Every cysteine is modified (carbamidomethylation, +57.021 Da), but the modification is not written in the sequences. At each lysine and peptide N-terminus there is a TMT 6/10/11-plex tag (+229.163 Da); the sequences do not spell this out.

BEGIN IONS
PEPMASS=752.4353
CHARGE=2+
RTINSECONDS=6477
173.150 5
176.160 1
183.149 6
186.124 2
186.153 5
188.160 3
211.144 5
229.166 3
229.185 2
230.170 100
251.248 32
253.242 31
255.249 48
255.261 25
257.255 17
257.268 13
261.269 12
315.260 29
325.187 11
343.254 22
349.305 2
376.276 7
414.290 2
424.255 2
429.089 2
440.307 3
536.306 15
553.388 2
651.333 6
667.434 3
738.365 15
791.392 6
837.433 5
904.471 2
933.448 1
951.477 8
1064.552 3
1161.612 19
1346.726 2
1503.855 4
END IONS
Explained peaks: 230.170 is cleaved tag; 315.260 is a1; 343.254 is b1; 1161.612 is y8; 738.365 is y4; 536.306 is y2; 325.187 is PLN internal; 951.477 is y6; 376.276 is y1; 651.333 is y3; 837.433 is y5; 1503.855 is precursor; 667.434 is b4; 1064.552 is y7; 440.307 is b2; 553.388 is b3; 424.255 is PLNV internal
Proposed peptides:
  IPLNVSDCK, 99%
Modifications: only the fixed ones | Elemental formula: C60[13C]8H116N14[15N]2O19S | Calculated monoisotopic mass: 1502.8532 Da | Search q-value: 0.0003 | Species: Cyprinodon variegatus | Observed mass: 1502.856 Da

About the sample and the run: Taxon: Cyprinodon variegatus. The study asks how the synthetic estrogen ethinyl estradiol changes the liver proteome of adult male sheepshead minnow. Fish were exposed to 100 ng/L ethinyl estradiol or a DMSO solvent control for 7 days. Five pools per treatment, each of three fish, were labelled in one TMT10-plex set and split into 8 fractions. The protein sample was treated with trypsin for digestion. Which instrument? LTQ Orbitrap Elite.